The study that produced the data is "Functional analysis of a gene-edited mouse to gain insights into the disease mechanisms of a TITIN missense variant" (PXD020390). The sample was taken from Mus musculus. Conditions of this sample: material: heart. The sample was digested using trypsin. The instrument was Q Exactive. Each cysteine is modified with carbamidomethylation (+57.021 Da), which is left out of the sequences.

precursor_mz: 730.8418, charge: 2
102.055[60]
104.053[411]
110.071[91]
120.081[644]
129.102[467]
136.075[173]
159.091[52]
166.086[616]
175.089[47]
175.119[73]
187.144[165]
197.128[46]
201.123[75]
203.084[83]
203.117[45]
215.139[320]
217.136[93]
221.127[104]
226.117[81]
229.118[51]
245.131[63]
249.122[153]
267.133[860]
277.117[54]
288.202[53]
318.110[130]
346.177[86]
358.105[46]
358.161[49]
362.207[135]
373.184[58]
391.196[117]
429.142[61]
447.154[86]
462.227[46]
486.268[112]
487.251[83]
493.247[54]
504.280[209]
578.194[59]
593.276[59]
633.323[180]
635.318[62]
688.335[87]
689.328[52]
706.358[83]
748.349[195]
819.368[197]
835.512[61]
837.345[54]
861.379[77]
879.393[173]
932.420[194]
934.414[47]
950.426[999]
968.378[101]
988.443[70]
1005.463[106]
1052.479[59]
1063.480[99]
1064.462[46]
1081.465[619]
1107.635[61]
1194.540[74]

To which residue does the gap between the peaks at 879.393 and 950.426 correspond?
Taking the difference yields 71.033, in agreement with alanine (A), residue mass 71.037.

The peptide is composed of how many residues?
It has 12 residues.

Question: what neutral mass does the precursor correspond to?
(m/z − 1.00728) × 2 = 1459.669 Da.

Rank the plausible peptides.
FDKIEDMAMLTF
ID confidence: firm, 99%

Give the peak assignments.
E immonium	102.055
M immonium	104.053
F immonium	120.081
y1	166.086
int(MA-CO)	175.089
int(LT-CO)	187.144
int(LT-H2O)	197.128
int(MA)	203.084
int(LT)	215.139
int(ML-CO)	217.136
int(ML)	245.131
y2-H2O	249.122
y2	267.133
int(DMA)	318.110
int(MLT)	346.177
int(IED)	358.161
y3-H2O	362.207
b3-H2O	373.184
b3	391.196
int(EDMA)	447.154
b4-H2O	486.268
b4-NH3	487.251
y4-H2O	493.247
b4	504.280
b5	633.323
b6	748.349
b7-H2O	861.379
b7	879.393
b8-H2O	932.420
b8	950.426
y9-H2O	1052.479
b9	1081.465
b10	1194.540

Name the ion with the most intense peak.
m/z 950.426 represents b8, namely the first 8 residues (FDKIEDMA), charge 1+.